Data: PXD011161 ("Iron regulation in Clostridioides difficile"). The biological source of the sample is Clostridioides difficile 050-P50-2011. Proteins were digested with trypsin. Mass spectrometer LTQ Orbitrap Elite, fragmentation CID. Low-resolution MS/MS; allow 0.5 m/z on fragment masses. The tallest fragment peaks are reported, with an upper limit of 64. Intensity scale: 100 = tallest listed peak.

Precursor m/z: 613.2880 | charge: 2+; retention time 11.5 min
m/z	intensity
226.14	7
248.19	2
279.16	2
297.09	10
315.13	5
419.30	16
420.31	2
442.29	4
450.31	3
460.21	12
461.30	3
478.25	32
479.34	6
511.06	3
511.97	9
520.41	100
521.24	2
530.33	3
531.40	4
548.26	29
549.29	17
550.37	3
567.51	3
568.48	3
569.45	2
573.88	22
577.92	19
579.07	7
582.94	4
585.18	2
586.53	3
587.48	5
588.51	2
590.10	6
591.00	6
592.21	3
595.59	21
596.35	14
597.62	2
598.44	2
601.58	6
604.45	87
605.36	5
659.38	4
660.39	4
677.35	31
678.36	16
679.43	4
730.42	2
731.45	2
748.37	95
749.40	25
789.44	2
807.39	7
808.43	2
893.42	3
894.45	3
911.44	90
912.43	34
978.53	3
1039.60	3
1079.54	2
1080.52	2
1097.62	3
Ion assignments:
248.19,y2+
419.30,y4+
548.26,y5+
677.35,y6+
748.37,y7+
911.44,y8+
1039.60,y9+
520.41,y9++
577.92,y10++
315.13,b3+
478.25,b4+
678.36,b6+
807.39,b7+
978.53,b9+
1079.54,b10+
530.33,y5-H2O+
659.38,y6-H2O+
730.42,y7-H2O+
893.42,y8-H2O+
297.09,b3-H2O+
460.21,b4-H2O+
789.44,b7-H2O+
450.31,a4+
604.45,p-H2O++
420.31,y4+ isotope
479.34,b4+ isotope
679.43,b6+ isotope
749.40,y7+ isotope
808.43,b7+ isotope
912.43,y8+ isotope
Interpretation: ADKYAEEGNTK
Estimated confidence: 0.99
Molecular formula: C51H80N14O21
Calculated mass: 1224.5622 Da
Error: -0.7 ppm
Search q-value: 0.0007
Precursor neutral mass: 1224.561 Da
Residues the ladder does not order: G8-N9